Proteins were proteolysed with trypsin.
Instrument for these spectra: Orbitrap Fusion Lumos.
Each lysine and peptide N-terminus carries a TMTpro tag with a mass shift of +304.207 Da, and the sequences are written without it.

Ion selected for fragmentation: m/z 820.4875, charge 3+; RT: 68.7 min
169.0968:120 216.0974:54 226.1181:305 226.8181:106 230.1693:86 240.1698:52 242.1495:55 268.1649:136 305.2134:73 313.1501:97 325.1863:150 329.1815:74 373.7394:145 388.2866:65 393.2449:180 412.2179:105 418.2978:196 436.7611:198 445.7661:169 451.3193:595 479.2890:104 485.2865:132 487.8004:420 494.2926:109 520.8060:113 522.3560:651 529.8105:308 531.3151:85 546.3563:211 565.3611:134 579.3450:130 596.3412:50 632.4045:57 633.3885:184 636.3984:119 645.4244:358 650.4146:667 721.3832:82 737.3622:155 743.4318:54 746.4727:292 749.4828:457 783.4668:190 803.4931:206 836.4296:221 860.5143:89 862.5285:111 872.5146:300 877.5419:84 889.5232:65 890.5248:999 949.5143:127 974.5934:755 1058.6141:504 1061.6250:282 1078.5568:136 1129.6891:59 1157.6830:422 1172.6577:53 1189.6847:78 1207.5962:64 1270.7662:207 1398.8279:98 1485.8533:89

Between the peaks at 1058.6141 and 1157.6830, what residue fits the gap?
The step is 99.0689; valine (V) has residue mass 99.0684 and matches it.

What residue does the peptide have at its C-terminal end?
The residue is lysine (K).

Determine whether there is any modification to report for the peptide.
No.

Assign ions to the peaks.
451.3193,y1
522.3560,y2
650.4146,y3
749.4828,y4
877.5419,y5
974.5934,y6
487.8004,y6++
1061.6250,y7
531.3151,y7++
1189.6847,y8
418.2978,b1
546.3563,b2
645.4244,b3
746.4727,b4
803.4931,b5
890.5248,b6
1058.6141,b8
1157.6830,b9
1270.7662,b10
1398.8279,b11
1485.8533,b12
632.4045,y3-H2O
633.3885,y3-NH3
860.5143,y5-NH3
479.2890,y6-NH3++
1172.6577,y8-NH3
872.5146,b6-H2O
862.5285,a6
1129.6891,a9
169.0968,int(PA)
216.0974,int(QS)
226.1181,int(PQ)
242.1495,int(LQ)
268.1649,int(PAV)
313.1501,int(QSP)
325.1863,int(PQV)
329.1815,int(QVT)
412.2179,int(SPQV)
596.3412,int(PAVLQS)
305.2134,cleaved tag

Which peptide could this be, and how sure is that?
IQVTGSPAVLQSPQVQAK - 99%
Looks chimeric with: ESTDVLEEQDQVFANK, 3+, precursor 820.76. Ions: y2 565.3611, y3 636.3984, b4 737.3622, y4 783.4668, b5 836.4296, b6 949.5143, b7 1078.5568, b8 1207.5962